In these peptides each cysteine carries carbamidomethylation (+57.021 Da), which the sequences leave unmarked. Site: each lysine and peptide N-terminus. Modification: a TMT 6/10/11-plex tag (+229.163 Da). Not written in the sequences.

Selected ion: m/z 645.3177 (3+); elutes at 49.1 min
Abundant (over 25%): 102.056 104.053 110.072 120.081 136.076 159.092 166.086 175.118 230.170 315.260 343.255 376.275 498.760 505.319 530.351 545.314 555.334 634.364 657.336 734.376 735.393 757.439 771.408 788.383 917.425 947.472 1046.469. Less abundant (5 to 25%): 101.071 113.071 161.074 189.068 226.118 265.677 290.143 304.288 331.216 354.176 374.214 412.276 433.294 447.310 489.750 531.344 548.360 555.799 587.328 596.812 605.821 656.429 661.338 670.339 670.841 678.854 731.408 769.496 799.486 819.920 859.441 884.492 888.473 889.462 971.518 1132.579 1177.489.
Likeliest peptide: YTYMEEMLGNVAGAR
Reliability: confident
Other possibilities: none in contention
Explained intensity: 30%; Bond coverage: 8 of 14; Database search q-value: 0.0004; Protein's organism: Rattus norvegicus; Stretches of unproven order: Y1-Y3, L8-G9, N10-V11, A12-A14
Fragment annotation: y1 +R at 175.12, y4 +AGA at 374.21, y6 +NV at 587.33, y8 +LG at 757.44, y9 +M at 888.47, b3 +YTY at 657.34, b4 +M at 788.38, b5 +E at 917.43, b6 +E at 1046.47, b7 +M at 1177.49, E immonium at 102.06, M immonium at 104.05, Y immonium at 136.08, whole tag at 230.17

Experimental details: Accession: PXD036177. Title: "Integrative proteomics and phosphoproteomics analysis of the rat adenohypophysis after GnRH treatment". The sample was prepared from Rattus norvegicus. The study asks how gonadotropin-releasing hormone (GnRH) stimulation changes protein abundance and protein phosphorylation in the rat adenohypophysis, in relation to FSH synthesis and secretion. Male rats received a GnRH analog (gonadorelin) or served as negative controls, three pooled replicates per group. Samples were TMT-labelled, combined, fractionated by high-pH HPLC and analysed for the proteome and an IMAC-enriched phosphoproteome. Sample conditions: material: adenohypophysis; multiplexed conditions: negative control and GnRH (gonadorelin) treated. The digestion used trypsin. The instrument was Q Exactive HF, and the fragmentation method was HCD.